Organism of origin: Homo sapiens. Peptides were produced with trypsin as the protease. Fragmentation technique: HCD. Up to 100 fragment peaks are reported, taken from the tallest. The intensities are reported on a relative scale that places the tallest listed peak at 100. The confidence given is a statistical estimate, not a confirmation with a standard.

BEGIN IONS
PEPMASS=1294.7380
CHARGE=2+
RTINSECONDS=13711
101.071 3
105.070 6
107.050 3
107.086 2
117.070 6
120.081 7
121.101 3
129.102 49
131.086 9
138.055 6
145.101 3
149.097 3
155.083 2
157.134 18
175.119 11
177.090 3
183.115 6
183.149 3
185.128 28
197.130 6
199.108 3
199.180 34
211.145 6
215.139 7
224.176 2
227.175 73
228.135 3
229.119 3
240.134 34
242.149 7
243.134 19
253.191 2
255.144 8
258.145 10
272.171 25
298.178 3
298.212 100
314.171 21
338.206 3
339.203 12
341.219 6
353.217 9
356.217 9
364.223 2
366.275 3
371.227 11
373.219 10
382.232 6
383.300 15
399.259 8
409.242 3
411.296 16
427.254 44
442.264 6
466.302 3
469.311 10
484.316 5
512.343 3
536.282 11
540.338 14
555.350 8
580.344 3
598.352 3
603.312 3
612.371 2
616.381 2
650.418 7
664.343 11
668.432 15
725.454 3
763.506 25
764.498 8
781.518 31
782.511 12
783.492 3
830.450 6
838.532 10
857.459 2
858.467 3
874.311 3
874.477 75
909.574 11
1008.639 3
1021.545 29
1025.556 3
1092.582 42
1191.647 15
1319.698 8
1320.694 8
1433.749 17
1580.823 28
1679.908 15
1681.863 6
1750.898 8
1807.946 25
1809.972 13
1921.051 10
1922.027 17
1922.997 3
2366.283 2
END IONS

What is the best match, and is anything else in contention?
1. ILALEKLGAVFNQVAFPLQYTPR | very strong, 99%

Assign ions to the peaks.
101.071 imm(Q); 120.081 imm(F); 157.134 int(LA-CO); 175.119 y1; 183.149 int(PL-CO); 185.128 int(LA); 199.108 int(TP); 199.180 a2; 211.145 int(PL); 215.139 int(LE-CO); 227.175 b2; 228.135 int(QV); 240.134 int(EK-H2O); 242.149 int(LQ); 243.134 int(LE); 255.144 y2-NH3; 258.145 int(EK); 272.171 y2; 298.212 b3; 314.171 int(ALE); 339.203 int(PLQ); 341.219 int(LGAV); 353.217 int(LEK-H2O); 371.227 int(LEK); 373.219 y3; 383.300 a4; 411.296 b4; 427.254 int(LALE); 442.264 int(ALEK); 512.343 a5; 536.282 y4; 540.338 b5; 603.312 int(PLQYT); 650.418 b6-H2O; 664.343 y5; 668.432 b6; 763.506 b7-H2O; 781.518 b7; 838.532 b8; 874.477 y7; 909.574 b9; 1008.639 b10; 1021.545 y8; 1092.582 y9; 1191.647 y10; 1319.698 y11; 1320.694 y11 13C; 1433.749 y12; 1580.823 y13; 1807.946 y16